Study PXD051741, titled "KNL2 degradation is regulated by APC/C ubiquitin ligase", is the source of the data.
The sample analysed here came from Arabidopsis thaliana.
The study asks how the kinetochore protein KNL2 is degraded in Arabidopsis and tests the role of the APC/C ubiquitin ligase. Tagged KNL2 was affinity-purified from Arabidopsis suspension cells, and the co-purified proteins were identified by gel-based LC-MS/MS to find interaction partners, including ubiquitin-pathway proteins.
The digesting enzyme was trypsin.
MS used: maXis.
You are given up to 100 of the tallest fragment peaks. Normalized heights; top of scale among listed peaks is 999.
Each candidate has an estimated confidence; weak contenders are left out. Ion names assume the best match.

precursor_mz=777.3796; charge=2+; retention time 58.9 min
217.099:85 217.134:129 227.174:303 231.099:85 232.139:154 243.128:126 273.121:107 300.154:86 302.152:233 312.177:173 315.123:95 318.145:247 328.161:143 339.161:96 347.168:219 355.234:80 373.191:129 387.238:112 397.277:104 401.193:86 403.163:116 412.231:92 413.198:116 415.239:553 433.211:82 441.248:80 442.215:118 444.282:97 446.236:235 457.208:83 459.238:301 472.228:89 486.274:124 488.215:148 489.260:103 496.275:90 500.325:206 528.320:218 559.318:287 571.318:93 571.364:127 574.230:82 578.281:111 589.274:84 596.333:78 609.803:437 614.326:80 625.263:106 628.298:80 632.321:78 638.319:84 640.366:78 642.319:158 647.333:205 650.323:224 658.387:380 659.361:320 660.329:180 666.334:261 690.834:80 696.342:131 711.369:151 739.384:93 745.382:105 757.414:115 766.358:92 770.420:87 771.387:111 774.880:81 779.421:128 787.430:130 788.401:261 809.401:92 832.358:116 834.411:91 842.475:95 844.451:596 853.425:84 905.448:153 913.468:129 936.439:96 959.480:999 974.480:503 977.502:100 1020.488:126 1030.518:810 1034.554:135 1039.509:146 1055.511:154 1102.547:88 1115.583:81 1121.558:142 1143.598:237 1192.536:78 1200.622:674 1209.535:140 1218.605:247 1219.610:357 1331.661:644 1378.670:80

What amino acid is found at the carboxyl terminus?
Arginine (R)

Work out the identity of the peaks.
y2: 312.177
y3: 459.238
y5: 659.361
y6: 788.401
y7: 974.480
y8: 1121.558
y9: 1218.605
y9 2+: 609.803
y10 2+: 660.329
b4: 433.211
b6: 766.358
y3-NH3: 442.215
y6-NH3: 771.387
b2-H2O: 217.099
b3-H2O: 318.145
y9 isotope: 1219.610

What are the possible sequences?
FSTPFWESIFHR [99%]

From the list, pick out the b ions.
b4 and b6.

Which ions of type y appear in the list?
y2, y3, y5, y6, y7, y8, y9 and y10.

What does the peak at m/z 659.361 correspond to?
At m/z 659.361: y5, corresponding to the last 5 residues (SIFHR), charge 1+.

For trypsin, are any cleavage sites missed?
No site was missed.